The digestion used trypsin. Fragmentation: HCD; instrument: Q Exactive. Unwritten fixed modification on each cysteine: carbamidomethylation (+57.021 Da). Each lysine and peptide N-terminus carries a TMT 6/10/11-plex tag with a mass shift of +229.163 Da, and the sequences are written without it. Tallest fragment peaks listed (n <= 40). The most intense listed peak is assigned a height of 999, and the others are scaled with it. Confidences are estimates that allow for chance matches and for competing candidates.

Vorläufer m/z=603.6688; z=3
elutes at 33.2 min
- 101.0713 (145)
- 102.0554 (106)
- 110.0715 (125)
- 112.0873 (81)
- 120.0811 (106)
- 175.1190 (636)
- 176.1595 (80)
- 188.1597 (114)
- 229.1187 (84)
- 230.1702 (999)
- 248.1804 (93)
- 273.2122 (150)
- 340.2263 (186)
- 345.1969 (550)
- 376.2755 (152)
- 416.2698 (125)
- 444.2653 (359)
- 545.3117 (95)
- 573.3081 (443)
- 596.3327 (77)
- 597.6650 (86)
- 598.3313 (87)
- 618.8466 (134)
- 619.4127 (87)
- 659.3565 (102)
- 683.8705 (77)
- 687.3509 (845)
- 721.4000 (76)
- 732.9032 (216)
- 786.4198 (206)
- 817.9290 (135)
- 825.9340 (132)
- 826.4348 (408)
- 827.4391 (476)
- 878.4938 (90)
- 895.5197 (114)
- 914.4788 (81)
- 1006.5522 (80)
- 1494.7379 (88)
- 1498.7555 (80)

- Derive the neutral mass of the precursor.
  From (m/z − 1.00728) × 3 we get 1807.985 Da.

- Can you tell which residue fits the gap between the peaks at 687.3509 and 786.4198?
  The observed gap, 99.0689, agrees with the residue mass of valine (V), 99.0684.

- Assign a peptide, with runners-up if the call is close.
  1. DVENVQSEFKR, 99%

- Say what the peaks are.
  175.12 = y1, 340.23 = y3++, 895.52 = y5, 618.85 = y8++, 732.90 = y10++, 345.20 = b1, 444.27 = b2, 573.31 = b3, 687.35 = b4, 786.42 = b5, 914.48 = b6, 878.49 = y5-NH3, 1006.55 = y6-NH3, 416.27 = a2, 545.31 = a3, 659.36 = a4, 597.67 = precursor-H2O+++, 229.12 = internal VE, 101.07 = immonium Q, 102.06 = immonium E, 112.09 = immonium R-NH3, 120.08 = immonium F, 230.17 = whole tag

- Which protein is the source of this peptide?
  Tripartite motif-containing 12C (Trim12c, D3Z3L3), residues 178 to 188; it is shared, with other genes numbering 1.